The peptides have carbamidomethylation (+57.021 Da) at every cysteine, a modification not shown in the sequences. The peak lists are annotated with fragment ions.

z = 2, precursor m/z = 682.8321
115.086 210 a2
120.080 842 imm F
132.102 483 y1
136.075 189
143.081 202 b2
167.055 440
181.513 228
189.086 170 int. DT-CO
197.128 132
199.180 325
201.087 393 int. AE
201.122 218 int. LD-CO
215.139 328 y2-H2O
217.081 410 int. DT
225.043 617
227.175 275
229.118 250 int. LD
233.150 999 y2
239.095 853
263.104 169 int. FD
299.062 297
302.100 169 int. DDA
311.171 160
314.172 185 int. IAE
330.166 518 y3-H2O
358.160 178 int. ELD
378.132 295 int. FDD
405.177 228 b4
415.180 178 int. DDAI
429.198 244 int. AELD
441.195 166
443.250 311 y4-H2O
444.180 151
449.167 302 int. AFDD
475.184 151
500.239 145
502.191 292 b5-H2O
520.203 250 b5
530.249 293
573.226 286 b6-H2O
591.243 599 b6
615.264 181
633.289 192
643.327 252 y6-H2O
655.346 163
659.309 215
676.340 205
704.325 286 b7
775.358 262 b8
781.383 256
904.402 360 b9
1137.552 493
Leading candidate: AAFDDAIAELDTL (almost certain, 99%)
Modified residues: none
Calculated mass: 1363.6507 Da
Intensity explained: 62%
Protein: 14-3-3 protein epsilon (YWHAE, P62258)
Residues: 197-209
Protein's organism: Homo sapiens
Termini: one end was not made by the enzyme
Order not fixed by the main ion series: F3-D4, L10-D11

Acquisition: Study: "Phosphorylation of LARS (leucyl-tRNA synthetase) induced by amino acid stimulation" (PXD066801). The origin of the sample is Homo sapiens. The study asks which post-translational modifications leucyl-tRNA synthetase (LARS) acquires when cells are stimulated with amino acids, linked to its lysosomal, mTORC1-activating role. FLAG-tagged LARS expressed in HEK293T cells was affinity-purified after 24 h amino acid starvation or after 1 h amino acid restimulation, and the LARS gel band was analysed for phosphorylation. Recorded for this sample: strain: HEK293T; material: cells; genotype: overexpression of FLAG-tagged LARS; extract: anti-FLAG affinity purification, in-gel digest of LARS band. enzyme=trypsin. These spectra were measured on Orbitrap Eclipse.